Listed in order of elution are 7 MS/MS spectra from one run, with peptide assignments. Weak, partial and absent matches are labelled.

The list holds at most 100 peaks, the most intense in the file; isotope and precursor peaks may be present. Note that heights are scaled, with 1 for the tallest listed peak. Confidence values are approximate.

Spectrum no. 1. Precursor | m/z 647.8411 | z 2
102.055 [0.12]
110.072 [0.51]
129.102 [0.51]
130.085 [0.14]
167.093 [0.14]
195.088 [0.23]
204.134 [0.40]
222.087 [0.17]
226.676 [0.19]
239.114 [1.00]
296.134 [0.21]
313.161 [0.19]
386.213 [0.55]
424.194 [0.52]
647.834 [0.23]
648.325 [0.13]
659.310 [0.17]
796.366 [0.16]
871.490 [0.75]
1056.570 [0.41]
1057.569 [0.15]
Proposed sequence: THGQPASPTTIGK, 80%; alternatively THGQPATPSTIGK, 5%
The fragments do not clearly separate these candidates.
Measured neutral mass: 1293.668 Da
Labelled peaks (first sequence): 110.072 = immonium H, 129.102 = y1-H2O, 130.085 = y1-NH3, 167.093 = int(HG-CO), 195.088 = int(HG), 204.134 = y2, 239.114 = b2, 296.134 = b3, 424.194 = b4, 871.490 = y9, 1056.570 = y11, 1057.569 = y11 13C

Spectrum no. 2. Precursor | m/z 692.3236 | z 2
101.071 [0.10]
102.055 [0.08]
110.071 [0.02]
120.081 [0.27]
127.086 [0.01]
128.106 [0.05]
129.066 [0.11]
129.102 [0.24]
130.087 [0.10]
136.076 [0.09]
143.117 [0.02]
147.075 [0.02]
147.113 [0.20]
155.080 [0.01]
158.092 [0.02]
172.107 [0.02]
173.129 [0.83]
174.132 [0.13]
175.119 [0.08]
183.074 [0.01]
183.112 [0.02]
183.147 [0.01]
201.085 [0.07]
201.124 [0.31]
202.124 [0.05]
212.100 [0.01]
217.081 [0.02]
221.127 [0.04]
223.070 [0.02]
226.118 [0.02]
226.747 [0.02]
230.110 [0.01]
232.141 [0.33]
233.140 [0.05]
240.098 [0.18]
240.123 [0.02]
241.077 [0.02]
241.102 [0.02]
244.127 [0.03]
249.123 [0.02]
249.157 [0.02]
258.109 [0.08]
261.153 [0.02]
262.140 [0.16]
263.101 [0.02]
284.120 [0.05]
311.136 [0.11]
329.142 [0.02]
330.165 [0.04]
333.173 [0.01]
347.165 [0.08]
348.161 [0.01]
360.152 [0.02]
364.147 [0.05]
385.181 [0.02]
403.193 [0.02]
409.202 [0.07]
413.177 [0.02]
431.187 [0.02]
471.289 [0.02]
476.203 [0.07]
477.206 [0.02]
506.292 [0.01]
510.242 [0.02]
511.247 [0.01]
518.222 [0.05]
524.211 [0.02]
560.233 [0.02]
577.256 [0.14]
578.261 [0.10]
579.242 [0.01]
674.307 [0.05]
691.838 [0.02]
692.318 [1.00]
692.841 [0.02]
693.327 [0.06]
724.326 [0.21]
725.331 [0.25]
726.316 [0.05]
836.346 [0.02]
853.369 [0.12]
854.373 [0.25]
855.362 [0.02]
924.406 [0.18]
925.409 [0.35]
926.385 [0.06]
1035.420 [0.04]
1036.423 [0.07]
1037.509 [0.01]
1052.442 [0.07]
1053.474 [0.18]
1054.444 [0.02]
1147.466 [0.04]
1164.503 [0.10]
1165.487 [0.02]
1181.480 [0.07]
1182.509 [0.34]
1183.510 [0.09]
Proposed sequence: TVEQAEFTEDGR with an M+2 precursor, 50%; alternatively TVEQ[Deamidated]AEFTEDGR with an M+1 precursor, 40%
Either deamidation, or the instrument picked a heavier isotope.
Measured neutral mass: 1382.633 Da (M+2 peak)
Labelled peaks (first sequence): 101.071 = immonium Q, 102.055 = immonium E, 120.081 = immonium F, 158.092 = y1-NH3, 173.129 = a2, 174.132 = a2 13C, 175.119 = y1, 183.112 = b2-H2O, 201.124 = b2, 221.127 = int(FT-CO), 232.141 = y2, 240.098 = int(EQ-H2O), 241.102 = int(EQ-H2O) 13C, 249.123 = int(FT), 258.109 = int(EQ), 330.165 = b3, 347.165 = y3, 518.222 = y9-NH3++, 560.233 = y5-NH3, 577.256 = y5, 578.261 = y5 13C, 724.326 = y6, 725.331 = y6 13C, 836.346 = y7-NH3, 853.369 = y7, 854.373 = y7 13C, 924.406 = y8, 925.409 = y8 13C

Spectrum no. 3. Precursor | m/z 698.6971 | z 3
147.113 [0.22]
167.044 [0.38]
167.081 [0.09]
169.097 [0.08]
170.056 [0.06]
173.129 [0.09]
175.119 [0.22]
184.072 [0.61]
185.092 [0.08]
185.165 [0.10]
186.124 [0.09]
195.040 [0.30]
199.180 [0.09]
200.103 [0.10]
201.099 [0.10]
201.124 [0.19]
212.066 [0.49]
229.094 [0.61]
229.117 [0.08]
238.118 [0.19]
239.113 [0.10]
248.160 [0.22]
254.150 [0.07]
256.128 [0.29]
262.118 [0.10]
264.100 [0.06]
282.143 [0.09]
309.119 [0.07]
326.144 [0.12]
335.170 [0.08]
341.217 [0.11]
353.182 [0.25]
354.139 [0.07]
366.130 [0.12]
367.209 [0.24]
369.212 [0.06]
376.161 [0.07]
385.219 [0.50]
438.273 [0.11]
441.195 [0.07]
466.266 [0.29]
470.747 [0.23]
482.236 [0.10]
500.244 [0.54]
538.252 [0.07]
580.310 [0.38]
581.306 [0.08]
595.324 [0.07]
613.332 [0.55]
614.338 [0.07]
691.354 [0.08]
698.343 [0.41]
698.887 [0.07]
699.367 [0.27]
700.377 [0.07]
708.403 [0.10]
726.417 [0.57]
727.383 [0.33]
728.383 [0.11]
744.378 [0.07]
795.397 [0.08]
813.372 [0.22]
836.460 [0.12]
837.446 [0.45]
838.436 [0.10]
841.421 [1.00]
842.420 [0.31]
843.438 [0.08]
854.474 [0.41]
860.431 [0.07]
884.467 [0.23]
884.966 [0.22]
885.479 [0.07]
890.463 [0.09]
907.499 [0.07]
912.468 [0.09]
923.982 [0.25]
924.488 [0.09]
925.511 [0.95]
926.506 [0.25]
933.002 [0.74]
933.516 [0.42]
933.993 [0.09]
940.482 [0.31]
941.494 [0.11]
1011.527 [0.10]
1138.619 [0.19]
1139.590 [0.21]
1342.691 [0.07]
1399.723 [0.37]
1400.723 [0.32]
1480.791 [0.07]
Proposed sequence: NNPPSAIGGFNVAQLIDHTK with an M+1 precursor, 99%
Measured neutral mass: 2093.069 Da (M+1 peak)
Labelled peaks: 147.113 = y1, 167.081 = int(PS-H2O), 185.092 = int(PS), 200.103 = int(AQ), 201.099 = a2, 201.124 = int(ID-CO), 212.066 = b2-NH3, 229.094 = b2, 229.117 = int(ID), 238.118 = int(PSA-H2O), 239.113 = int(HT), 248.160 = y2, 256.128 = int(PSA), 262.118 = int(FN), 282.143 = int(PPS), 309.119 = b3-NH3, 326.144 = b3, 353.182 = int(PPSA), 354.139 = int(DHT), 367.209 = y3-H2O, 369.212 = int(PSAI), 376.161 = int(GGFN), 385.219 = y3, 466.266 = int(PPSAI), 482.236 = y4-H2O, 500.244 = y4, 595.324 = y5-H2O, 613.332 = y5, 614.338 = y5 13C, 691.354 = y13-H2O++, 708.403 = y6-H2O, 726.417 = y6, 836.460 = y7-H2O, 837.446 = y7-NH3, 854.474 = y7, 884.467 = y17++, 884.966 = y17++ 13C, 907.499 = y8-H2O, 923.982 = y18-H2O++, 924.488 = y18-H2O++ 13C, 925.511 = y8, 933.002 = y18++, 1138.619 = y10, 1342.691 = y12, 1399.723 = y13, 1400.723 = y13 13C

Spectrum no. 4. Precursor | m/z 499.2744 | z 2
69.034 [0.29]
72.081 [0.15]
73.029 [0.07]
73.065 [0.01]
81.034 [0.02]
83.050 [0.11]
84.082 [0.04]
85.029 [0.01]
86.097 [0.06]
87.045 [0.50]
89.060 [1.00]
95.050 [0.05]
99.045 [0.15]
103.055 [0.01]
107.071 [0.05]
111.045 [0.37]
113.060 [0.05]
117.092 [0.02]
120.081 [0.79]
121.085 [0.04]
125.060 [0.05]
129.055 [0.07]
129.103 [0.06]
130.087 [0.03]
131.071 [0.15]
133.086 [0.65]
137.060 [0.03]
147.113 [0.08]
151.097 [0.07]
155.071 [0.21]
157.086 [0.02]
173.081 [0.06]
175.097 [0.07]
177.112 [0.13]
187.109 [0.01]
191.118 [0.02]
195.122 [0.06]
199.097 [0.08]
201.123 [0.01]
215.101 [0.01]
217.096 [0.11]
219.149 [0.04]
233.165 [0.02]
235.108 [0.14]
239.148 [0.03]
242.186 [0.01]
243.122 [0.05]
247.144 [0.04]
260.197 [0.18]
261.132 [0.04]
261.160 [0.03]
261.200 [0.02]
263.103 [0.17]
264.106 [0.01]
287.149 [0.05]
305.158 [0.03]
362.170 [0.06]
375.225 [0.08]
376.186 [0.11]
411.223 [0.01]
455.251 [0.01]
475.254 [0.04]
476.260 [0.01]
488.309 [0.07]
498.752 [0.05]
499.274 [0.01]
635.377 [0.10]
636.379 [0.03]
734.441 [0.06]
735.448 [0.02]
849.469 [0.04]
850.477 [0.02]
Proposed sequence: FDVFLDLK with an M+1 precursor, 99%
Measured neutral mass: 996.534 Da (M+1 peak)
Labelled peaks: 72.081 = immonium V, 84.082 = immonium K-NH3, 86.097 = immonium L/I, 120.081 = immonium F, 121.085 = immonium F 13C, 129.103 = y1-H2O, 130.087 = y1-NH3, 147.113 = y1, 235.108 = a2, 242.186 = y2-H2O, 260.197 = y2, 261.200 = y2 13C, 263.103 = b2, 264.106 = b2 13C, 362.170 = b3, 375.225 = y3, 376.186 = int(FLD), 475.254 = int(DVFL), 476.260 = int(DVFL) 13C, 488.309 = y4, 635.377 = y5, 636.379 = y5 13C, 734.441 = y6, 735.448 = y6 13C, 849.469 = y7, 850.477 = y7 13C

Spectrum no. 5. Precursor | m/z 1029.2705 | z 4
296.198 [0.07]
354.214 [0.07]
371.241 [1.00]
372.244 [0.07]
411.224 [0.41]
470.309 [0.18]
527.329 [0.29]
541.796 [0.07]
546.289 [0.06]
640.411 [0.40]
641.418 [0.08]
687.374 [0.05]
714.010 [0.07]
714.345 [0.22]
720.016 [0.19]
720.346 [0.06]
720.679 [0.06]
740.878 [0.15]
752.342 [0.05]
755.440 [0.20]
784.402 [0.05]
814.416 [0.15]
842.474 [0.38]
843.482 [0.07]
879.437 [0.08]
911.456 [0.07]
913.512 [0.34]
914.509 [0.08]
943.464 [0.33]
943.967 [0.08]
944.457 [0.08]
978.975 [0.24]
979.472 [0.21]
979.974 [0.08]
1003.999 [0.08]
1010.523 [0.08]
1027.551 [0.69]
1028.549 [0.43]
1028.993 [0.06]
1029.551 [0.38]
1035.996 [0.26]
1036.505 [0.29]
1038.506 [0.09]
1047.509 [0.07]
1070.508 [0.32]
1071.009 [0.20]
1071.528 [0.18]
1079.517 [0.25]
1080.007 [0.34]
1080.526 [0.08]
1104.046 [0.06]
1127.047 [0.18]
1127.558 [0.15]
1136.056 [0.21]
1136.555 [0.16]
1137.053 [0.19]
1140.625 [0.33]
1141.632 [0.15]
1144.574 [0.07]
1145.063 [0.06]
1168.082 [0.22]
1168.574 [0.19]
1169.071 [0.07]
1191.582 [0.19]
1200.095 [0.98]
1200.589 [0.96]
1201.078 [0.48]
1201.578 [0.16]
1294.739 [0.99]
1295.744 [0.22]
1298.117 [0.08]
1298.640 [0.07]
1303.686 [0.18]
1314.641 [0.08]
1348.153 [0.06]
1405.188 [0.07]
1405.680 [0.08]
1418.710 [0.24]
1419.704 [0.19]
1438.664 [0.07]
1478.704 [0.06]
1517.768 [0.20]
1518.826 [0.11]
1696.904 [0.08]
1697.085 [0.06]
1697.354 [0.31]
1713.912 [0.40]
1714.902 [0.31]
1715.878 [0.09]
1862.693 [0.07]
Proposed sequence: VM[Oxidation]VTSHLGRPTEGVFEEANSLQPVVDYLNASDLGVPVR with an M+2 precursor, 85%; alternatively VM[Oxidation]VTSHLGRPTEGVFEEANSLQ[Deamidated]PVVDYLNASDLGVPVR with an M+1 precursor, 10%
Either deamidation, or the instrument picked a heavier isotope.
Measured neutral mass: 4113.053 Da (M+2 peak)
Labelled peaks (first sequence): 296.198 = int(PVV), 354.214 = y3-NH3, 371.241 = y3, 372.244 = y3 13C, 411.224 = int(PVVD), 470.309 = y4, 527.329 = y5, 640.411 = y6, 641.418 = y6 13C, 687.374 = int(PVVDYL), 720.016 = b20+++, 720.346 = b20+++ 13C, 720.679 = b20+++ 13C2, 740.878 = b14++, 755.440 = y7, 784.402 = b7, 814.416 = b15++, 842.474 = y8, 843.482 = y8 13C, 913.512 = y9, 914.509 = y9 13C, 943.464 = b17++, 943.967 = b17++ 13C, 978.975 = b18++, 979.472 = b18++ 13C, 979.974 = b18++ 13C2, 1003.999 = y37++++, 1010.523 = y10-NH3, 1027.551 = y10, 1028.549 = y10 13C, 1029.551 = y10 13C2, 1035.996 = b19++, 1036.505 = b19++ 13C, 1070.508 = b20-H2O++, 1071.009 = b20-H2O++ 13C, 1079.517 = b20++, 1127.047 = b21-H2O++, 1127.558 = b21-H2O++ 13C, 1136.056 = b21++, 1136.555 = b21++ 13C, 1137.053 = b21++ 13C2, 1140.625 = y11, 1141.632 = y11 13C, 1191.582 = b22-NH3++, 1200.095 = b22++, 1200.589 = b22++ 13C, 1303.686 = y12, 1405.188 = b26++, 1405.680 = b26++ 13C, 1418.710 = y13, 1419.704 = y13 13C, 1517.768 = y14, 1696.904 = y16-NH3, 1713.912 = y16, 1714.902 = y16 13C

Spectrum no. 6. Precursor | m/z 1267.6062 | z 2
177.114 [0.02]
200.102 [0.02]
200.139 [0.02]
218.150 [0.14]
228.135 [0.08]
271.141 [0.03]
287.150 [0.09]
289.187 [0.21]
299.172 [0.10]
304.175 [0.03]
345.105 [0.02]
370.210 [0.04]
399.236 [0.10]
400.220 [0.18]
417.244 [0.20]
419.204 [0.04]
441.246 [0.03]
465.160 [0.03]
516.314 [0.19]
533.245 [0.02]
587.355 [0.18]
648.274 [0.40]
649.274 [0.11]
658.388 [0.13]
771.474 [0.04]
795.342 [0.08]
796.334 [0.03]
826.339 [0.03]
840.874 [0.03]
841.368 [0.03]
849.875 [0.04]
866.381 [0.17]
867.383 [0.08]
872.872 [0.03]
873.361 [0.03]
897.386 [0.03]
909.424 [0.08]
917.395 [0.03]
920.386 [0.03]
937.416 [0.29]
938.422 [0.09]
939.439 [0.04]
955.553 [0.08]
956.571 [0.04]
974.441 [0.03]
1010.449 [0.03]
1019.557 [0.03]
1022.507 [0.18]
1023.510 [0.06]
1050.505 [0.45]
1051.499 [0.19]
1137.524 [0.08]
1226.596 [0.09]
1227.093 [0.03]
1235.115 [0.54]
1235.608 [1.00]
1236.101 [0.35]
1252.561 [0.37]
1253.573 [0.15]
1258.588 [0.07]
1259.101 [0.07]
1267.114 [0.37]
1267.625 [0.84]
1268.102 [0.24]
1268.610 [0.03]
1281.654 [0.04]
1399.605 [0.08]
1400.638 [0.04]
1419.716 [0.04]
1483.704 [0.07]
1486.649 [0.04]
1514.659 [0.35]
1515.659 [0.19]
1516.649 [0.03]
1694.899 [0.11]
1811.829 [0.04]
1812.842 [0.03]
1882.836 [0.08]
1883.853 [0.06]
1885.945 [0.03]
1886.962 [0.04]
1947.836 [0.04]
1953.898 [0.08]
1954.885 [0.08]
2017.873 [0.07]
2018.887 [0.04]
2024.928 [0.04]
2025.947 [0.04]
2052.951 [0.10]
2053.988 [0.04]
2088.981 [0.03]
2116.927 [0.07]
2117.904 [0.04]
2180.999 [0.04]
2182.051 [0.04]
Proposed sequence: FRDNDFAAISDFDM[Oxidation]TLAAVQAAK with an M+1 precursor, 99%
Measured neutral mass: 2533.198 Da (M+1 peak)
Labelled peaks: 200.102 = int(QA), 200.139 = y2-H2O, 218.150 = y2, 228.135 = int(VQ), 271.141 = int(QAA), 287.150 = b2-NH3, 289.187 = y3, 299.172 = int(AVQ), 304.175 = b2, 345.105 = int(DND), 370.210 = int(AAVQ), 399.236 = y4-H2O, 400.220 = y4-NH3, 417.244 = y4, 419.204 = b3, 465.160 = int(SDFD), 516.314 = y5, 533.245 = b4, 587.355 = y6, 648.274 = b5, 649.274 = b5 13C, 658.388 = y7, 771.474 = y8, 795.342 = b6, 866.381 = b7, 867.383 = b7 13C, 872.872 = b15-H2O++, 873.361 = b15-NH3++, 909.424 = a8, 920.386 = b8-NH3, 937.416 = b8, 938.422 = b8 13C, 955.553 = y10-CH4SO, 1019.557 = y10, 1022.507 = a9, 1023.510 = a9 13C, 1050.505 = b9, 1137.524 = b10, 1235.115 = precursor-CH4SO++, 1235.608 = precursor-CH4SO++ 13C, 1236.101 = precursor-CH4SO++ 13C2, 1252.561 = b11, 1253.573 = b11 13C, 1258.588 = precursor-NH3++, 1267.114 = precursor++, 1267.625 = precursor++ 13C, 1281.654 = y12, 1419.716 = y14-CH4SO, 1483.704 = y14, 1514.659 = b13, 1515.659 = b13 13C, 1516.649 = b13 13C2, 1811.829 = b16-CH4SO, 1812.842 = b16-CH4SO 13C, 1885.945 = y18, 1886.962 = y18 13C, 1953.898 = b18-CH4SO, 1954.885 = b18-CH4SO 13C, 2017.873 = b18, 2018.887 = b18 13C

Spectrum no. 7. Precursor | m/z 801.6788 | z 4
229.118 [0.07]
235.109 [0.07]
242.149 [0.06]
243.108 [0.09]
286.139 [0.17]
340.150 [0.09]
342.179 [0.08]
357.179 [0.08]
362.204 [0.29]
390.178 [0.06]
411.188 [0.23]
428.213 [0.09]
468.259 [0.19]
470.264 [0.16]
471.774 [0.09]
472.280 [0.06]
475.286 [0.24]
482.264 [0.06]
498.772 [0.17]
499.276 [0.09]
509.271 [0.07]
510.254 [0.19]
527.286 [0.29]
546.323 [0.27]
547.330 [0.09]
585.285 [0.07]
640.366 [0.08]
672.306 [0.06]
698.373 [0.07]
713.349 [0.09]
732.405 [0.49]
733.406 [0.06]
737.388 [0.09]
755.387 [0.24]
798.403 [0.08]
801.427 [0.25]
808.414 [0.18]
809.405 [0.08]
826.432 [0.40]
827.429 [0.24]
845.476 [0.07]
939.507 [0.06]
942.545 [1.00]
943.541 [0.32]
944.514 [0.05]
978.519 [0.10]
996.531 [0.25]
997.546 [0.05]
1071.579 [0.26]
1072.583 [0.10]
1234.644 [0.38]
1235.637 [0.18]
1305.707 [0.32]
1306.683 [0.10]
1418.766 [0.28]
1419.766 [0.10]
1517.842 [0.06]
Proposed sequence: QIDAVIDALGVEAFNGAVIAYEPIWAIGTGK with an M+2 precursor, 90%; alternatively QIDAVIDALGVEAFN[Deamidated]GAVIAYEPIWAIGTGK with an M+1 precursor, 10%
Either deamidation, or the instrument picked a heavier isotope.
Measured neutral mass: 3202.686 Da (M+2 peak)
Labelled peaks (first sequence): 229.118 = int(ID), 235.109 = int(AY), 242.149 = b2, 243.108 = int(NGA), 286.139 = int(DAV), 340.150 = b3-NH3, 342.179 = int(NGAV), 357.179 = b3, 362.204 = y4, 390.178 = int(AFNG), 411.188 = b4-NH3, 428.213 = b4, 468.259 = int(PIWA), 471.774 = y9++, 472.280 = y9++ 13C, 475.286 = y5, 509.271 = b5-H2O, 510.254 = b5-NH3, 527.286 = b5, 546.323 = y6, 547.330 = y6 13C, 640.366 = b6, 732.405 = y7, 733.406 = y7 13C, 737.388 = b7-H2O, 755.387 = b7, 808.414 = b8-H2O, 809.405 = b8-NH3, 826.432 = b8, 827.429 = b8 13C, 845.476 = y8, 939.507 = b9, 942.545 = y9, 943.541 = y9 13C, 978.519 = b10-H2O, 996.531 = b10, 1071.579 = y10, 1072.583 = y10 13C, 1234.644 = y11, 1305.707 = y12, 1418.766 = y13, 1419.766 = y13 13C, 1517.842 = y14

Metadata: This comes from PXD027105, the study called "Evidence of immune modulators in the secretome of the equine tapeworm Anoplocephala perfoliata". Protein cleavage by trypsin. Measured on Q Exactive HF.